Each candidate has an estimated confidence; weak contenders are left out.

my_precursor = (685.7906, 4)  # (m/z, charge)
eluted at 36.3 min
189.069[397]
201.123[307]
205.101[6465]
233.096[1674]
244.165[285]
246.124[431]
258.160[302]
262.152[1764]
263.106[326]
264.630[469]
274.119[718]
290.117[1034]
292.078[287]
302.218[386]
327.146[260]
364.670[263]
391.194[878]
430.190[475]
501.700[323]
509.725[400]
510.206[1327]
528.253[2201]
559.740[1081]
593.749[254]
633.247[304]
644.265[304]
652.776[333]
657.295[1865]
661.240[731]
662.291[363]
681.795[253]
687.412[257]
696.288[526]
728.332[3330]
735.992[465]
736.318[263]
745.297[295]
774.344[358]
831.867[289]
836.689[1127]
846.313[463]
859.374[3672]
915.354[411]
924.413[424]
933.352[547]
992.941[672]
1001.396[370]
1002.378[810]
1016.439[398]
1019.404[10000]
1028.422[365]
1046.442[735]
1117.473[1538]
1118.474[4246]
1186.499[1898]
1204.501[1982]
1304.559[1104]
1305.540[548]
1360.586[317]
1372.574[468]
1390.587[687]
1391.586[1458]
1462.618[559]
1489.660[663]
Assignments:
262.152 y2+ +SR
391.194 y3+ +E
528.253 y4+ +H
264.630 y4++
657.295 y5+ +E
728.332 y6+ +A
364.670 y6++
859.374 y7+ +M
430.190 y7++
1019.404 y8+ +C[Carbamidomethyl]
510.206 y8++
1118.474 y9+ +V
559.740 y9++
1304.559 y10+ +W
652.776 y10++
1391.586 y11+ +S
1462.618 y12+ +A
831.867 y14++ +SL
924.413 y16++ +GQ
992.941 y17++ +H
662.291 y17+++
836.689 y22+++
233.096 b2+ +TM
290.117 b3+ +G
1001.396 y8-H2O+
1002.378 y8-NH3+
644.265 y10-NH3++
205.101 a2+
189.069 int MG
201.123 int SL
246.124 int SW-CO
274.119 int SW
292.078 int C[Carbamidomethyl]M
Peptide: TMGMDGYHGQSLASWVC[Carbamidomethyl]MAEHESR
Est. probability: 0.99
Mods: carbamidomethylation on C17
Formula: C113H170N34O38S4
Monoisotopic mass: 2739.1298 Da
Precursor error: +1.3 ppm
Cleavages seen: 16 of 23
Measured neutral mass: 2739.133 Da

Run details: This one is from Ursus arctos arctos. Sample conditions: material: blood plasma (EDTA); extract: 50K MWCO filter permeate. The peptides come from proteins digested with trypsin. Fragment spectra were generated by HCD and measured on Q Exactive HF.